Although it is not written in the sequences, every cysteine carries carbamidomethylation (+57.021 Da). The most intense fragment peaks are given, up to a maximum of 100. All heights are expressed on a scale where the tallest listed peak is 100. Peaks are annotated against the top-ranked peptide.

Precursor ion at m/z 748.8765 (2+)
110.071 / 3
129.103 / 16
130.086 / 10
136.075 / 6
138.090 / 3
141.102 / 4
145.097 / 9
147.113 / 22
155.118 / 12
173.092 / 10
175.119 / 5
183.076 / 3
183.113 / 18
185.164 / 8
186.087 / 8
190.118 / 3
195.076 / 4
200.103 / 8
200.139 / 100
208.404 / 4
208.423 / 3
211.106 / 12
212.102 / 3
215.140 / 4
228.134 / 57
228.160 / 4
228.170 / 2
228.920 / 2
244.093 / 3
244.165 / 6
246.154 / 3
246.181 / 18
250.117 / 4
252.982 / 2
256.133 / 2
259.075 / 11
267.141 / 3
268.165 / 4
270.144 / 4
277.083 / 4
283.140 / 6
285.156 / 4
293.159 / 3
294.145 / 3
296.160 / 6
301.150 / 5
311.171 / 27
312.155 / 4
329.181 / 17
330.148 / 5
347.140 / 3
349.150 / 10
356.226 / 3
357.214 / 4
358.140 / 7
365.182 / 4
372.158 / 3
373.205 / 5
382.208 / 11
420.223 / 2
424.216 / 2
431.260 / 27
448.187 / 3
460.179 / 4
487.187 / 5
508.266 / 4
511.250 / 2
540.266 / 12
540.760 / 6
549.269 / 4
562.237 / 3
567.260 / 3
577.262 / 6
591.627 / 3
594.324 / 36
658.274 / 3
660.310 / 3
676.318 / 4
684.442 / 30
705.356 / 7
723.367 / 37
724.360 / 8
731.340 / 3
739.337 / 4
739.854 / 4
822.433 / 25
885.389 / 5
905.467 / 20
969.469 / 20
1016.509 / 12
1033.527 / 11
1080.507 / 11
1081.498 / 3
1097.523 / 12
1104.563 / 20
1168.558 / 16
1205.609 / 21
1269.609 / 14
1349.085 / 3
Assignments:
147.113	y1 +K
246.181	y2 +V
431.260	y4 +GQ
594.324	y5 +Y
723.367	y6 +E
822.433	y7 +V
969.469	y8 +M(+15.99)
1097.523	y9 +Q
549.269	y9(2+)
1168.558	y10 +A
1269.609	y11 +T
228.134	b2 +NL
329.181	b3 +T
129.103	y1-H2O
130.086	y1-NH3
228.170	y2-H2O
356.226	y3-H2O
357.214	y3-NH3
705.356	y6-H2O
905.467	y8-CH4SO
1033.527	y9-CH4SO
1080.507	y9-NH3
540.266	y9-H2O(2+)
540.760	y9-NH3(2+)
1104.563	y10-CH4SO
1205.609	y11-CH4SO
211.106	b2-NH3
311.171	b3-H2O
312.155	b3-NH3
382.208	b4-H2O
511.250	b5-NH3
200.139	a2
145.097	internal-TA-CO
173.092	internal-TA
186.087	internal-GQ
200.103	internal-AQ
215.140	internal-LT
283.140	internal-TAQ-H2O
285.156	internal-GQV
301.150	internal-TAQ
347.140	internal-AQM(+15.99)
349.150	internal-YGQ
448.187	internal-TAQM(+15.99)
136.075	immonium Y
Interpretation: NLTAQM(+15.99)VEYGQVK 99%
Elemental formula: C64H105N17O22S
Theoretical neutral mass: 1495.7341 Da
Precursor mass error: +2.9 ppm
Intensity explained: 71%
Bond coverage: 10 of 12
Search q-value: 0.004
Precursor neutral mass: 1495.738 Da
Residues the ladder does not order: N1-L2, G10-Q11

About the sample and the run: Proteins were proteolysed with trypsin. Spectra from Q Exactive, fragmentation method HCD.